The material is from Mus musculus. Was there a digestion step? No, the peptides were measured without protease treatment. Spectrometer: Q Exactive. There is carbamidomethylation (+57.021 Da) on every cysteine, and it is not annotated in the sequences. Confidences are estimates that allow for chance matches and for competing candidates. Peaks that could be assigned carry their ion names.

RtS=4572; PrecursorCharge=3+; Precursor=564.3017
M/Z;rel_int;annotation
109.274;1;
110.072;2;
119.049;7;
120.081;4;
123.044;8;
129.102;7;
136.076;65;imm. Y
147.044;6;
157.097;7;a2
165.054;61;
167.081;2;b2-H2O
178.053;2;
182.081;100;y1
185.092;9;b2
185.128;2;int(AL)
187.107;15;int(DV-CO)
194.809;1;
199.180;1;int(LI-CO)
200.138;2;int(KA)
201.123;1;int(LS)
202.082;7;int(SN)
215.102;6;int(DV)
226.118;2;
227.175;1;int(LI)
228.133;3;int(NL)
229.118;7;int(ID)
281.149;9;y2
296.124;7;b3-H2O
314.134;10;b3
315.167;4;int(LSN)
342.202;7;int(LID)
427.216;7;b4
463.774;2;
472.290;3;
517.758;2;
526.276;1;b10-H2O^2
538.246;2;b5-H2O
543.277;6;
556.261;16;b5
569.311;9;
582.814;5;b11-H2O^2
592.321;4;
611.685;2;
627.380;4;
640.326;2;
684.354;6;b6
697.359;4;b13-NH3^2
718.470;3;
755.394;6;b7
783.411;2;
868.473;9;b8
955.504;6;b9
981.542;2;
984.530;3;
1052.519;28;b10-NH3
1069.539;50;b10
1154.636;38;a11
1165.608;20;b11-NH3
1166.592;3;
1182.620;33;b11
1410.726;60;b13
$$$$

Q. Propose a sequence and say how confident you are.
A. PSELEKALSNLIDVY
ID confidence: 99%

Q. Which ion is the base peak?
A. Ion y1 is the peak at m/z 182.081: the last residue (Y), charge 1+.

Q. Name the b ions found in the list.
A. b2, b3, b4, b5, b6, b7, b8, b9, b10, b11 and b13.

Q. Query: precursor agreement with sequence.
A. By calculation the m/z is 564.3014, which means an error of +0.4 ppm.